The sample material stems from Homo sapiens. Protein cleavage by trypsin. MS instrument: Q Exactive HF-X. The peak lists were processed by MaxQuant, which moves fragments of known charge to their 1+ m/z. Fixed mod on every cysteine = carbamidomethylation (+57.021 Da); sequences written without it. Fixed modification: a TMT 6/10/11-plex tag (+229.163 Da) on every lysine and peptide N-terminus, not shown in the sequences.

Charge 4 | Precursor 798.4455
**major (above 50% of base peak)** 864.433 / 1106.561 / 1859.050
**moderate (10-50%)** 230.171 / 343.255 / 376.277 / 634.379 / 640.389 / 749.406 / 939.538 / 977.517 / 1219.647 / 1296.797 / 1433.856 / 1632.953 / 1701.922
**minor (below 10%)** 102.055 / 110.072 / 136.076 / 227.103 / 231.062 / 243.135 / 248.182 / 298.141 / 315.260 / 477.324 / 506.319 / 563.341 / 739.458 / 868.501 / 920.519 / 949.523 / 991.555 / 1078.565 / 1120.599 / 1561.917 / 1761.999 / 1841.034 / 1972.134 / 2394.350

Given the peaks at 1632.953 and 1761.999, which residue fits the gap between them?
It works out to 129.046, which fits glutamate (E) (residue mass 129.043).

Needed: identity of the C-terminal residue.
K (lysine).

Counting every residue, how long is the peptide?
Residues: 22.

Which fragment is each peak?
376.277: y1 | 477.324: y2 | 640.389: y3 | 739.458: y4 | 868.501: y5 | 939.538: y6 | 1296.797: y7 | 1433.856: y8 | 1561.917: y9 | 1632.953: y10 | 1761.999: y11 | 1859.050: y12 | 1972.134: y13 | 343.255: b1 | 506.319: b2 | 563.341: b3 | 634.379: b4 | 749.406: b5 | 864.433: b6 | 977.517: b7 | 1106.561: b8 | 1219.647: b9 | 1841.034: y12-H2O | 315.260: a1 | 949.523: a7 | 1078.565: a8 | 227.103: internal PE | 231.062: internal DD | 243.135: internal IE | 298.141: internal PEA | 920.519: internal PEAQHK | 102.055: imm. E | 110.072: imm. H | 136.076: imm. Y | 230.171: whole tag

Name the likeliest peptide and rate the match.
IYGADDIELLPEAQHKAEVYTK [high, 99%]

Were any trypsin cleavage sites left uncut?
Missed cleavage count: 1; located after K16.

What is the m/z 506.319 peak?
Peak at m/z 506.319, assigned b2: the first 2 residues (IY), charge 1+.

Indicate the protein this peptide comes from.
C-1-tetrahydrofolate synthase, cytoplasmic (MTHFD1, P11586), residues 833 to 854.